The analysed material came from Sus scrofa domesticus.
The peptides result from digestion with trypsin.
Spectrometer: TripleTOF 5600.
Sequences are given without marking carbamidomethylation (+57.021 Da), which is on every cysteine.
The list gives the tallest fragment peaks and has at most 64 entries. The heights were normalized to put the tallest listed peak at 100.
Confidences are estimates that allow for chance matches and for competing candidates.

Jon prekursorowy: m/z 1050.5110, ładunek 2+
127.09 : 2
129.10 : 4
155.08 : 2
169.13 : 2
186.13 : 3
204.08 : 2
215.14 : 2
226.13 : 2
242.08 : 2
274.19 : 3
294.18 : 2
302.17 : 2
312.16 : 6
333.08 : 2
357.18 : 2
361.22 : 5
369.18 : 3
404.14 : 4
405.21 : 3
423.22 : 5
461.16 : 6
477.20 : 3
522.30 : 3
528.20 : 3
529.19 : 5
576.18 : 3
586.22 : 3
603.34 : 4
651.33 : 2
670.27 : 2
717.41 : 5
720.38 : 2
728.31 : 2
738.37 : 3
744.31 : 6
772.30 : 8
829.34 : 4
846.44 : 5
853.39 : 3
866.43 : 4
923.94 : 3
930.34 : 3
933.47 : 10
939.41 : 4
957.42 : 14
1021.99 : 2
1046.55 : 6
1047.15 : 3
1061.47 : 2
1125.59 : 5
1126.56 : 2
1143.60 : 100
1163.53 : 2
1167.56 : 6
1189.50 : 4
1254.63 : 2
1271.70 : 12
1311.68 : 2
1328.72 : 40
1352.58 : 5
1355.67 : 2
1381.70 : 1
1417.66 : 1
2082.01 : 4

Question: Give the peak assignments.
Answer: 361.22 = y3 +SVR, 603.34 = y5 +LE, 846.44 = y7 +EN, 933.47 = y8 +S, 1046.55 = y9 +I, 1143.60 = y10 +P, 1271.70 = y11 +K, 1328.72 = y12 +G, 866.43 = y15²⁺ +CGW, 923.94 = y16²⁺ +D, 1021.99 = y18²⁺ +PV, 155.08 = b2 +GP, 369.18 = b4 +VD, 586.22 = b6 +CG, 772.30 = b7 +W, 829.34 = b8 +G, 957.42 = b9 +K, 1167.56 = b11 +PI, 1125.59 = y10-H2O, 1126.56 = y10-NH3, 1311.68 = y12-NH3, 939.41 = b9-H2O, 127.09 = a2, 744.31 = a7, 312.16 = int PVD, 333.08 = int DCG, 357.18 = int ENL, 404.14 = int CGW, 461.16 = int CGWG

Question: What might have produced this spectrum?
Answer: GPVDCGWGKPISENLESVR, confident

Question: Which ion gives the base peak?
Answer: m/z 1143.60 is due to y10, that is, the last 10 residues (PISENLESVR), charge 1+.